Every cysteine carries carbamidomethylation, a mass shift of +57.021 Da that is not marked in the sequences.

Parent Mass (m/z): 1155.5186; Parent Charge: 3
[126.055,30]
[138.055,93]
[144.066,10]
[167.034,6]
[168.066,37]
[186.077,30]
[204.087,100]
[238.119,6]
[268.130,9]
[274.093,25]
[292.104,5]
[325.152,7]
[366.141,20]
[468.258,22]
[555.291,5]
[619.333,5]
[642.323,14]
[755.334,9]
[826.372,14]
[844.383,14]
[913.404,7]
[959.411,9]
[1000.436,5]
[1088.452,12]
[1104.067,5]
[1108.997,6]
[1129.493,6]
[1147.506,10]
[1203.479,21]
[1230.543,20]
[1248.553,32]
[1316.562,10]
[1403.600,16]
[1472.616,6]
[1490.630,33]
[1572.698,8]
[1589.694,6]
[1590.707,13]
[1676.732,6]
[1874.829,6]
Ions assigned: 1490.630 (y14) | 1248.553 (b13) | 468.258 (y4) | 1203.479 (y11) | 1230.543 (b13-H2O) | 1403.600 (y13) | 642.323 (y6) | 826.372 (b9) | 844.383 (y8) | 1590.707 (b17) | 1088.452 (y10) | 1147.506 (b12) | 1316.562 (y12) | 755.334 (b8) | 959.411 (y9) | 1572.698 (b17-H2O) | 913.404 (b10) | 1129.493 (b12-H2O) | 1108.997 (y22^2+) | 1874.829 (y18) | 1472.616 (y14-H2O) | 1589.694 (y15) | 1676.732 (y16) | 555.291 (y5) | 1000.436 (b11)
Best match: GEGSSSLHASSFTPGTSPTSVSSLDEDSDSSPSHK 99%
PTMs: none; Molecular formula: C141H218N40O62; Intensity explained: 44%

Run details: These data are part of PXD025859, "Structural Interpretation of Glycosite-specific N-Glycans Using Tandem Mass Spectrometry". The study develops StrucGP, an algorithm for interpreting site-specific N-glycan structures on intact glycopeptides from tandem mass spectra. Intact glycopeptides from mouse brain, Drosophila cells and a mixture of four standard glycoproteins were analysed, using different combinations of desalting and enrichment columns and exoglycosidase digestions (sialidase, fucosidase, hexosaminidase, galactosidase) to validate the structure assignments. Enzyme used for proteolysis: trypsin. Peptides were fragmented with HCD and the spectra were recorded on Orbitrap Fusion Lumos.